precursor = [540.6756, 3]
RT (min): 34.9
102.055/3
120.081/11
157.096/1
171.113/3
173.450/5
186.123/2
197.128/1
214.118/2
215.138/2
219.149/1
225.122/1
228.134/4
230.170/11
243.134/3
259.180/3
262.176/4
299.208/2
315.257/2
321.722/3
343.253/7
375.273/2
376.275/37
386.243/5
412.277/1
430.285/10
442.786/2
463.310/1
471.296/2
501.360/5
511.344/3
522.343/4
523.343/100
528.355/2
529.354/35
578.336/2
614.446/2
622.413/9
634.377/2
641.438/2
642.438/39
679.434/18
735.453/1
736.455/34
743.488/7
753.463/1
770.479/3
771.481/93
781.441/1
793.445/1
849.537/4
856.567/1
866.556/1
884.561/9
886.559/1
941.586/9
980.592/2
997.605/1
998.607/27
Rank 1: (+229.16)-ISVLELGGVFK(+229.16) [99%]
Modified residues: a TMT 6/10/11-plex tag on the N-terminus and a TMT 6/10/11-plex tag on K11
Molecular formula: C71[13C]8H132N14[15N]2O19
Calculated monoisotopic mass: 1619.0064 Da
Intensity explained: 91%
Backbone bonds with an ion: 10 of 10
Organism: Arabidopsis thaliana
Ions assigned:
102.055/3 [E immonium]
120.081/11 [F immonium]
157.096/1 [int. GV]
171.113/3 [int. LG]
173.450/5 [?]
186.123/2 [?]
197.128/1 [?]
214.118/2 [int. GGV]
215.138/2 [int. LE-CO]
219.149/1 [?]
225.122/1 [int. LE-H2O]
228.134/4 [int. LGG]
230.170/11 [tag ion]
243.134/3 [int. LE]
259.180/3 [?]
262.176/4 [y2++]
299.208/2 [?]
315.257/2 [a1+]
321.722/3 [?]
343.253/7 [b1+]
375.273/2 [?]
376.275/37 [y1+]
386.243/5 [?]
412.277/1 [b2-H2O+]
430.285/10 [b2+]
442.786/2 [?]
463.310/1 [?]
471.296/2 [?]
501.360/5 [a3+]
511.344/3 [b3-H2O+]
522.343/4 [?]
523.343/100 [y2+]
528.355/2 [?]
529.354/35 [b3+]
578.336/2 [?]
614.446/2 [a4+]
622.413/9 [y3+]
634.377/2 [?]
641.438/2 [?]
642.438/39 [b4+]
679.434/18 [y4+]
735.453/1 [?]
736.455/34 [y5+]
743.488/7 [a5+]
753.463/1 [b5-H2O+]
770.479/3 [?]
771.481/93 [b5+]
781.441/1 [?]
793.445/1 [?]
849.537/4 [y6+]
856.567/1 [a6+]
866.556/1 [b6-H2O+]
884.561/9 [b6+]
886.559/1 [?]
941.586/9 [b7+]
980.592/2 [b8-H2O+]
997.605/1 [?]
998.607/27 [b8+]

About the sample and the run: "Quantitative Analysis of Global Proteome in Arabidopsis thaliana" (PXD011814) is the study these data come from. The sample is from Arabidopsis thaliana. Sample details: material: seedling. Peptides were produced with trypsin as the protease. Tandem mass spectra were obtained on Q Exactive by means of HCD fragmentation.